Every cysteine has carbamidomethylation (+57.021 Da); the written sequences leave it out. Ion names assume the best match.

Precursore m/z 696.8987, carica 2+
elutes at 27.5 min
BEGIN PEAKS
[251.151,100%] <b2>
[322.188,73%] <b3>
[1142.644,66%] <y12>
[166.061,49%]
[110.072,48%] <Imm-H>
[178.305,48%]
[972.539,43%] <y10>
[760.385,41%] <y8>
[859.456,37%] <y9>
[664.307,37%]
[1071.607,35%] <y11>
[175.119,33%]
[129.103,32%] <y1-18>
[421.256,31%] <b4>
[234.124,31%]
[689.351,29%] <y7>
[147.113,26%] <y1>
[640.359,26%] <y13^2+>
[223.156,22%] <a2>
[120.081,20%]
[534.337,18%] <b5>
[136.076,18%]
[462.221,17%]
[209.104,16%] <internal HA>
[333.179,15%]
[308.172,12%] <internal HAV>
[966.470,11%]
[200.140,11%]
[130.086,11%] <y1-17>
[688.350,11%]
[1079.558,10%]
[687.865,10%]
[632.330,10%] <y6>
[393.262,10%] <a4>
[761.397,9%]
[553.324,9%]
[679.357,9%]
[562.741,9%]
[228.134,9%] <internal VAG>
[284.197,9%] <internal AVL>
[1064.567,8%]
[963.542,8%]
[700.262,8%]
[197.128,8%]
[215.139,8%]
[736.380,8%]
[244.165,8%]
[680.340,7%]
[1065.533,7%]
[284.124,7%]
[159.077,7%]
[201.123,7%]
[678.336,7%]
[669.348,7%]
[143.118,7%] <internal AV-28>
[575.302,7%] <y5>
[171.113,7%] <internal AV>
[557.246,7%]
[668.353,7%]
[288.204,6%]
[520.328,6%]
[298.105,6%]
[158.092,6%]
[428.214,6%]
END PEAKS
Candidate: IHAVLVAGGVEAEK
Estimated confidence: 0.99
Molecular formula: C62H105N17O19
Theoretical neutral mass: 1391.7773 Da
Precursor mass error: +4.0 ppm
Share of listed intensity explained: 59%
Backbone bonds with an ion: 10 of 13
Measured neutral mass: 1391.783 Da

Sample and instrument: Cleaved with trypsin. These are HCD spectra acquired on Orbitrap Fusion Lumos.